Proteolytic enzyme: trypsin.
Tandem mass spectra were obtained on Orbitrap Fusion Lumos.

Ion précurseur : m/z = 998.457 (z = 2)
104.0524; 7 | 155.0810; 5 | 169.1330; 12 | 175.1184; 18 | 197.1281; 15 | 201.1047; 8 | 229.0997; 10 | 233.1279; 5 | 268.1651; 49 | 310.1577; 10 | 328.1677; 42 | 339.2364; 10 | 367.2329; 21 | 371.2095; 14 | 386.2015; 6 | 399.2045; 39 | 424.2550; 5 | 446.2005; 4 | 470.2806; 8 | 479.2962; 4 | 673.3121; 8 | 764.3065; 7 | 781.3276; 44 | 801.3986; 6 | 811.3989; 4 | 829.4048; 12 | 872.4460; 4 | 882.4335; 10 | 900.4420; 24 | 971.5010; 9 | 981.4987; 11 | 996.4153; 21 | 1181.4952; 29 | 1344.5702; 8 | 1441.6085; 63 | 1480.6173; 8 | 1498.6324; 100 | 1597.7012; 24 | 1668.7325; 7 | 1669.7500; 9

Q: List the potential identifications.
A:
  MPVAVGPYGQSQPSC[Carbamidomethyl]FDR | 0.99

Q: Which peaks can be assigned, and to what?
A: 175.1184: y1 | 781.3276: y6 | 996.4153: y8 | 1181.4952: y10 | 1344.5702: y11 | 1441.6085: y12 | 1498.6324: y13 | 1597.7012: y14 | 1668.7325: y15 | 229.0997: b2 | 328.1677: b3 | 399.2045: b4 | 764.3065: y6-17 | 1480.6173: y13-18 | 310.1577: b3-18 | 201.1047: a2 | 371.2095: a4 | 155.0810: internal GP | 169.1330: internal PV-28 | 197.1281: internal PV | 268.1651: internal PVA | 367.2329: internal PVAV | 424.2550: internal PVAVG | 446.2005: internal PYGQ | 104.0524: immonium M | 1669.7500: y15+i

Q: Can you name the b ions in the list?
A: b2, b3 and b4.

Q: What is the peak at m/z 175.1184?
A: m/z: 175.1184 | Ion: y1 | Description: the last residue (R), charge 1+

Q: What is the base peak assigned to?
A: m/z 1498.6324, ion y13, the last 13 residues (GPYGQSQPSCFDR), charge 1+.